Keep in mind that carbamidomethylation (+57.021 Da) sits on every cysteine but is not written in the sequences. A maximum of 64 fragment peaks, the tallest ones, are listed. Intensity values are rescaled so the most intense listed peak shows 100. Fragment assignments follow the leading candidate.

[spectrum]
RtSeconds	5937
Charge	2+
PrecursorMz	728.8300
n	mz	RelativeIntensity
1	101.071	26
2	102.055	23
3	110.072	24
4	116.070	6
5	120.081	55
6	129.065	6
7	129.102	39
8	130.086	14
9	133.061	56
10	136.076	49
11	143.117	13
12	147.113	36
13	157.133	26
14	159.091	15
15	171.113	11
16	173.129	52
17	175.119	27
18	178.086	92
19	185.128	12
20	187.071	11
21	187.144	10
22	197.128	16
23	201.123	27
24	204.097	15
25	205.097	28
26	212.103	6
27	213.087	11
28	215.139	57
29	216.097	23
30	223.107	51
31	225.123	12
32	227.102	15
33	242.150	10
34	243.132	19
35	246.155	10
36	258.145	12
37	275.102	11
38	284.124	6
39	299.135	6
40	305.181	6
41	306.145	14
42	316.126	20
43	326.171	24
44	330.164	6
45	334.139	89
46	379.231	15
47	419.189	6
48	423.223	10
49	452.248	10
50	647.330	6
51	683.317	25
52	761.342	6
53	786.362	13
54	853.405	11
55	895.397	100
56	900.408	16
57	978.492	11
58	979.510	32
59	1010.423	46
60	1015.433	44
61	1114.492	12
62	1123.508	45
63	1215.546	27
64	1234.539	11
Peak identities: 895.40 -> y8; 178.09 -> a1; 334.14 -> b2; 120.08 -> imm. F; 136.08 -> imm. Y; 1010.42 -> y9; 1123.51 -> y10; 129.10 -> y1-H2O; 147.11 -> y1; 201.12 -> y2-NH3; 101.07 -> imm. Q; 683.32 -> y6; 326.17 -> internal-IDP; 316.13 -> b2-H2O; 306.15 -> a2; 130.09 -> y1-NH3; 1234.54 -> y11-NH3; 213.09 -> internal-DP; 187.07 -> internal-DA; 452.25 -> y4; 242.15 -> internal-QI; 305.18 -> y3; 284.12 -> internal-PDA
Call: [+42.0106]-YQIDPDACFSAK, 90%
Modified residues: acetylation on the N-terminus
Precursor error: +7.8 ppm
Intensity explained: 50%
Organism: Homo sapiens
Observed mass: 1455.645 Da
Stretches of unproven order: Y1-Q2, P5-D6, A7-C8, S10-A11

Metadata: Sample origin: Homo sapiens. Experimental condition: material: cultured cells; medium: RPMI 1640 with 10% fetal calf serum. The peptides come from proteins digested with trypsin. The fragments were produced by HCD.